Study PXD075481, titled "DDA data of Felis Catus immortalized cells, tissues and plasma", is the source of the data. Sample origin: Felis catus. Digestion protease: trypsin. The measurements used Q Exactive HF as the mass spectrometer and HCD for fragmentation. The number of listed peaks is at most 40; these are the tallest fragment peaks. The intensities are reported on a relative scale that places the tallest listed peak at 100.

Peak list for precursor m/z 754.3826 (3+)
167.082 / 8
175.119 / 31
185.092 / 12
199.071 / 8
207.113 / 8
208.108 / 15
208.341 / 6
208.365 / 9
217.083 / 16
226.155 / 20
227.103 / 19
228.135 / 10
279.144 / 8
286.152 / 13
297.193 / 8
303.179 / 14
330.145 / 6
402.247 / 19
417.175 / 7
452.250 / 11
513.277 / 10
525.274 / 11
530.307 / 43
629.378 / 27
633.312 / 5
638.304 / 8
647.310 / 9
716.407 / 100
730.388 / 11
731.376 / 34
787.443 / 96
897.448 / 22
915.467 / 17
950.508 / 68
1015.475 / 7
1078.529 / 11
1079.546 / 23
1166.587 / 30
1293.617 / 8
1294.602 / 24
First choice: QPAPKPEPSYSEYASVQVQR
Confidence: near certain, 99%
Mods: none | Molecular formula: C100H153N27O33 | Calculated mass: 2260.1124 Da | Explained intensity: 89% | Bond coverage: 10 of 19 | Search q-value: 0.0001 | Species: Felis catus | Measured neutral mass: 2260.126 Da
Identified fragments: y1 175.119, y2 303.179, y3 402.247, y4 530.307, y5 629.378, y6 716.407, y7 787.443, y8 950.508, y9 1079.546, y10 1166.587, y2-17 286.152, y4-17 513.277, b2-18 208.108, b3-18 279.144, b7-18 730.388, b7-17 731.376, b9-17 915.467, b10-17 1078.529, b12-18 1293.617, b12-17 1294.602, b12-18^2 647.310, int(PS-18) 167.082, int(PS) 185.092, int(SE-18) 199.071, int(SE) 217.083, int(PK) 226.155, int(PE) 227.103, int(VQ) 228.135, int(APK) 297.193, int(PKPE) 452.250